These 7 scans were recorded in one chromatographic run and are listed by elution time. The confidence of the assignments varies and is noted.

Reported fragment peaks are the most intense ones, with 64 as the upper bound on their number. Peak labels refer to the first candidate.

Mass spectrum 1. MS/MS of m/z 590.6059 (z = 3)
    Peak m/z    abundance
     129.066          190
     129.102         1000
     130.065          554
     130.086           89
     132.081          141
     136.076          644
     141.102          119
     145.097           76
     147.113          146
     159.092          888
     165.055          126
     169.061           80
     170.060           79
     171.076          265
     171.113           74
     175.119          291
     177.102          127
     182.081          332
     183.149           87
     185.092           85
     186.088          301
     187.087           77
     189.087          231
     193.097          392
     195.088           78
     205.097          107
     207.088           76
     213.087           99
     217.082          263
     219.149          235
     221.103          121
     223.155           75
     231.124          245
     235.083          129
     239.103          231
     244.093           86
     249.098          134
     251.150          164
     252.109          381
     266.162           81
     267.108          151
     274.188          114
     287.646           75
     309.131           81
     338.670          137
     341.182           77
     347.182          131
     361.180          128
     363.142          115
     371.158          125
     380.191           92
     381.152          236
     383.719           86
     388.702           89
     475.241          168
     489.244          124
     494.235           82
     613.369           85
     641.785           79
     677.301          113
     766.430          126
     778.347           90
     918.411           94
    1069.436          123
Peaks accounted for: y(1) at 182.081, y(2) at 239.103, y(4) at 489.244, y(7) at 918.411, b(2) at 266.162, b(5)(2+) at 287.646, b(6)(2+) at 361.180, internal NHG at 309.131, internal NEH-H2O at 363.142, internal EHL at 380.191, internal NEH at 381.152, internal NEHL at 494.235, Y immonium at 136.076, W immonium at 159.092
Possible identities: {"KHNHGFMWNEHLGY": 0.95}
Mass error: +3.7 ppm; Stretches of unproven order: K1-H2, N3-G5, W8-E10, H11-L12

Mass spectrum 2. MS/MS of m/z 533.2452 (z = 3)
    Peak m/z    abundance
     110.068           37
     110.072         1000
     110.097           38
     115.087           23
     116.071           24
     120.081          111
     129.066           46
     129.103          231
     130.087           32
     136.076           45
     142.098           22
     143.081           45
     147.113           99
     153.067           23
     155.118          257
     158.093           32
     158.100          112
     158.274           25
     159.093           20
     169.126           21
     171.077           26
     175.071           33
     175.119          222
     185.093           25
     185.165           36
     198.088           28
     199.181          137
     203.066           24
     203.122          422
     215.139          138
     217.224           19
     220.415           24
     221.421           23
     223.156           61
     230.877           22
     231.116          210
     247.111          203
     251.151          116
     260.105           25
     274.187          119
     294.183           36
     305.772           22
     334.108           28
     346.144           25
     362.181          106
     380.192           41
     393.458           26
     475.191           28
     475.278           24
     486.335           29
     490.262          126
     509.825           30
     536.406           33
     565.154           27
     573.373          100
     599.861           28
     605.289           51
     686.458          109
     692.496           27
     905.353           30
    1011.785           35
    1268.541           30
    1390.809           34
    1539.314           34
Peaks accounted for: y(1) at 175.119, y(2) at 274.187, y(4) at 490.262, y(5) at 605.289, b(2) at 231.116, b(3) at 346.144, y(1)-NH3 at 158.093, a(2) at 203.122, internal DSM at 334.108
Possible identities: {"MVDSMQSTLDSEVR": 0.85}
Mass error: +0.9 ppm; Stretches of unproven order: M1-V2, S4-L9, S11-E12

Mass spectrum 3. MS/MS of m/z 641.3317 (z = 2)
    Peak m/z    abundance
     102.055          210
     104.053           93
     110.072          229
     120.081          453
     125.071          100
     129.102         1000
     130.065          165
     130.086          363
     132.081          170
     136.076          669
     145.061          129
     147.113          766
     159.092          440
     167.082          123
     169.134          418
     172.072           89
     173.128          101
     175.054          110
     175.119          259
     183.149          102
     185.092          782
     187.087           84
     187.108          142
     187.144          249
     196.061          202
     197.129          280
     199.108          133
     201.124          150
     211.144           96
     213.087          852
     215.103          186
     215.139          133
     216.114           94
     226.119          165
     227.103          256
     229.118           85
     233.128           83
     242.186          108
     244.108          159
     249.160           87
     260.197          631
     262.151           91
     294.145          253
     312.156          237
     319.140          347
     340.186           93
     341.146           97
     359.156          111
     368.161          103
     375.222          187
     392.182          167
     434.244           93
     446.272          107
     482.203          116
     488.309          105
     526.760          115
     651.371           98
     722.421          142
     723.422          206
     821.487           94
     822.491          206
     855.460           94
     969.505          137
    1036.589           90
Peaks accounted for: y(1) at 147.113, y(2) at 260.197, y(3) at 375.222, y(4) at 488.309, y(5) at 651.371, y(7) at 855.460, y(8) at 969.505, b(2) at 213.087, b(3) at 312.156, y(1)-H2O at 129.102, y(1)-NH3 at 130.086, y(2)-H2O at 242.186, b(3)-H2O at 294.145, a(2) at 185.092, internal NGF at 319.140, internal GFY at 368.161, internal YID at 392.182, internal NGFY at 482.203, F immonium at 120.081, Y immonium at 136.076
Possible identities: {"DPVNGFYIDIK with an M+1 precursor": 0.99}
Stretches of unproven order: D1-P2, G5-F6

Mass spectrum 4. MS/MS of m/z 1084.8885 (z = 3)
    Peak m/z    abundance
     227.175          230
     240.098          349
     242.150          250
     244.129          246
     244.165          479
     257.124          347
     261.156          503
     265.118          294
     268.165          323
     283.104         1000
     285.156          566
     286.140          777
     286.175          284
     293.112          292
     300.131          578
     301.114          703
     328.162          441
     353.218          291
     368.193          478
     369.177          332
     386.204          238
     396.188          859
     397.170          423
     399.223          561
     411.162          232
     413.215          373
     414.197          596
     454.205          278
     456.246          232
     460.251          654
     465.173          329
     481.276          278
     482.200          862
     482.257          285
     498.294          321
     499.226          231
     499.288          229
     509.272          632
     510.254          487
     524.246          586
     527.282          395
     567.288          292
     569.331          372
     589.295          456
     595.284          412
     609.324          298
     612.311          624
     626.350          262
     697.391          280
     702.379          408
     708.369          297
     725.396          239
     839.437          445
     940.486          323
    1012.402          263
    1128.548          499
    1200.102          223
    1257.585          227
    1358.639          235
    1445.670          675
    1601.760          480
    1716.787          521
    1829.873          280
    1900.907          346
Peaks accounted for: y(2) at 261.156, y(4) at 460.251, y(5) at 589.295, y(6) at 702.379, y(7) at 839.437, y(8) at 940.486, y(10) at 1128.548, y(11) at 1257.585, y(12) at 1358.639, y(13) at 1445.670, y(15) at 1601.760, y(16) at 1716.787, y(17) at 1829.873, y(18) at 1900.907, b(3) at 328.162, b(5) at 499.226, b(6) at 612.311, b(7) at 725.396, y(2)-NH3 at 244.129, b(5)-NH3 at 482.200, b(6)-NH3 at 595.284, b(7)-NH3 at 708.369, internal GNL at 285.156, internal GDI at 286.140, internal QGN at 300.131, internal QGD at 301.114, internal GDII at 399.223, internal QGNL at 413.215, internal IQGD at 414.197
Possible identities: {"AQQGNLIQGDIIVAIDGVSTEGMTHLEAQNK with an M+2 precursor": 0.99}
Stretches of unproven order: A1-Q3, G4-N5, Q8-V13, G17-V18, G22-M23, A28-Q29, N30-K31

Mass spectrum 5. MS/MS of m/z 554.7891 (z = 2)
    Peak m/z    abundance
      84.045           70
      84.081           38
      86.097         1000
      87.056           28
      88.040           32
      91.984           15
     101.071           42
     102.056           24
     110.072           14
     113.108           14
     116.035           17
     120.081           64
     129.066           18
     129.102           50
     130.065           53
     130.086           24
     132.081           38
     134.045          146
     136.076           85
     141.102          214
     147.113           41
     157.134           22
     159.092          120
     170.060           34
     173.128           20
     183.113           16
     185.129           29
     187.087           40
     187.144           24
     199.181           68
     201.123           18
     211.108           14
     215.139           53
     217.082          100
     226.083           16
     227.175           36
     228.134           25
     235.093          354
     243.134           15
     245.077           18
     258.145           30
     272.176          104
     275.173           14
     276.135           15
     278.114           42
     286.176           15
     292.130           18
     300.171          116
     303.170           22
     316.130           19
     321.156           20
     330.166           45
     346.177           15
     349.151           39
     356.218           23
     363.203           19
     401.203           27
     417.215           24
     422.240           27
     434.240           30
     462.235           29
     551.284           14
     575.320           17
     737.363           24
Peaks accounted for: y(1) at 134.045, y(2) at 235.093, b(2) at 300.171, y(1)-H2O at 116.035, y(2)-H2O at 217.082, y(3)-H2O at 330.166, y(4)-H2O at 401.203, a(2) at 272.176, internal AL-CO at 157.134, internal AL at 185.129, internal LT-CO at 187.144, internal LT at 215.139, internal LGG at 228.134, internal GGY at 278.114, internal ALT at 286.176, internal GYA at 292.130, internal GGYA at 349.151, L/I immonium at 86.097, D immonium at 88.040, Y immonium at 136.076, W immonium at 159.092
Possible identities: {"IWLGGYALTD": 0.25}

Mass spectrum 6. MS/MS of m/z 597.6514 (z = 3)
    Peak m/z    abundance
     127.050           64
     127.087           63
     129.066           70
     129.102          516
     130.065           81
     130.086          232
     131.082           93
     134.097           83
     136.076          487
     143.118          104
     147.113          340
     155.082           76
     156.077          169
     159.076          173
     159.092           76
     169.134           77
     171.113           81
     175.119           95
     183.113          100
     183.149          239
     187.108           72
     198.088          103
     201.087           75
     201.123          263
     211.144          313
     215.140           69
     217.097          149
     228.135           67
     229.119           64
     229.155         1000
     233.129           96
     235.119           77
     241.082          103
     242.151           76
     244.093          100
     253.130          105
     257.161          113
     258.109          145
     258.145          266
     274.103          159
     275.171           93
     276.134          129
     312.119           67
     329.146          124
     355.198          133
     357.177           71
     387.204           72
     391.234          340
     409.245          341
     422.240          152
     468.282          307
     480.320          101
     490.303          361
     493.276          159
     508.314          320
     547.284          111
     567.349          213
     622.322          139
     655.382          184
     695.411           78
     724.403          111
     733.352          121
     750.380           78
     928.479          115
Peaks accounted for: y(1) at 147.113, y(2) at 275.171, y(1)-H2O at 129.102, y(1)-NH3 at 130.086, y(2)-H2O at 257.161, y(2)-NH3 at 258.145
Possible identities: {"QGADDLLTSDRLMVQK with an M+1 precursor": 0.60}

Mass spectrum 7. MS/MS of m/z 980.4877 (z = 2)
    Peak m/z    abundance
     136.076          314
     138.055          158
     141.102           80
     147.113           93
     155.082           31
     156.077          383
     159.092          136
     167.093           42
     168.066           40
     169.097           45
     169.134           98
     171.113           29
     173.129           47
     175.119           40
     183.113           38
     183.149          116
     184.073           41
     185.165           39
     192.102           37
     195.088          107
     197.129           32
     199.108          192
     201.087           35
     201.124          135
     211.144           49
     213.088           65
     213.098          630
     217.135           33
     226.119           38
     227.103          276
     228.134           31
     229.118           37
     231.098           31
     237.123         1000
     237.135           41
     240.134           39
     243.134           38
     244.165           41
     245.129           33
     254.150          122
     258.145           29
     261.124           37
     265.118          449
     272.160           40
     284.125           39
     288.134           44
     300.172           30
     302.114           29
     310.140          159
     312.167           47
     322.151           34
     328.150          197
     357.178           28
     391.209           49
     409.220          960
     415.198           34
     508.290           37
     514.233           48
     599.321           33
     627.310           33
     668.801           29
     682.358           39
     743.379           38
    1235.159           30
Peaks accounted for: -
Possible identities: unassigned

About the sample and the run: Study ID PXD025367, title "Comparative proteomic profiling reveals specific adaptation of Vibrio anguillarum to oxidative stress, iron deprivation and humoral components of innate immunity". Cultures in LB with 2% salt (LBs20) at 25°C harvested at several OD600 values or grown in M9va with salmon serum; pellet and secretome separated, bead homogenization, TCA precipitation, trypsin digestion, nanoLC-MS/MS on Ultimate 3000 with Q Exactive. Sample conditions: organism: Vibrio anguillarum. Cleaved with trypsin. Spectra were recorded on Q Exactive using HCD fragmentation.